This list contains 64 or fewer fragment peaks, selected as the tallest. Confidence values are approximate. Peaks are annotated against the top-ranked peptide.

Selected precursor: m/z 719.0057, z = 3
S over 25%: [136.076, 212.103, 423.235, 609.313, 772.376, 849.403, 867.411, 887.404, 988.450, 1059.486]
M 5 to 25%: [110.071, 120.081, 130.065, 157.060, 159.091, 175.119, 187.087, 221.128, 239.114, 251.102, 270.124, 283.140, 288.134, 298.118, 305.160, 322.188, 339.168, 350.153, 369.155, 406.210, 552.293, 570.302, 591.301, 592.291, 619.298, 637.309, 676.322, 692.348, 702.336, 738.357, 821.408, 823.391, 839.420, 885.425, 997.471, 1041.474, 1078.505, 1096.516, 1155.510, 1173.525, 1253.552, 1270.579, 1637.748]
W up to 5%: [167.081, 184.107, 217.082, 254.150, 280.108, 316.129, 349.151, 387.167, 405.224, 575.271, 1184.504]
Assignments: 175.119 [y_1]; 322.188 [y_2]; 423.235 [y_3]; 609.313 [y_4]; 305.160 [y_4++]; 772.376 [y_5]; 887.404 [y_6]; 988.450 [y_7]; 1059.486 [y_8]; 1173.525 [y_9]; 1270.579 [y_10]; 316.129 [b_2]; 387.167 [b_3]; 637.309 [b_5]; 738.357 [b_6]; 885.425 [b_7]; 1096.516 [b_9]; 405.224 [y_3-H2O]; 406.210 [y_3-NH3]; 591.301 [y_4-H2O]; 592.291 [y_4-NH3]; 1041.474 [y_8-H2O]; 1155.510 [y_9-H2O]; 1253.552 [y_10-NH3]; 1637.748 [y_13-H2O]; 298.118 [b_2-H2O]; 369.155 [b_3-H2O]; 619.298 [b_5-H2O]; 867.411 [b_7-H2O]; 1078.505 [b_9-H2O]; 575.271 [b_10-H2O++]; 288.134 [a_2]; 184.107 [internal PN-CO]; 212.103 [internal PN]; 217.082 [internal TD]; 239.114 [internal HT]; 283.140 [internal PNA]; 110.071 [imm. H]; 120.081 [imm. F]; 136.076 [imm. Y]; 159.091 [imm. W]
Candidate: EWALHTFPNATDYWTFR
Conf.: 99%
Formula: C103H135N25O27
Theoretical neutral mass: 2153.9959 Da
Matched intensity: 81%
Observed mass: 2153.995 Da
Order taken from the database: E1-W2, L4-H5

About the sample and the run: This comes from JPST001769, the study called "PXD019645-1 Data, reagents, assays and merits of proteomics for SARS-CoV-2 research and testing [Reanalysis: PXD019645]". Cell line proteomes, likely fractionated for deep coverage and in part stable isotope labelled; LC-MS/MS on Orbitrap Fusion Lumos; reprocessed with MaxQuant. The digesting enzyme was trypsin. Spectra from Orbitrap Fusion Lumos.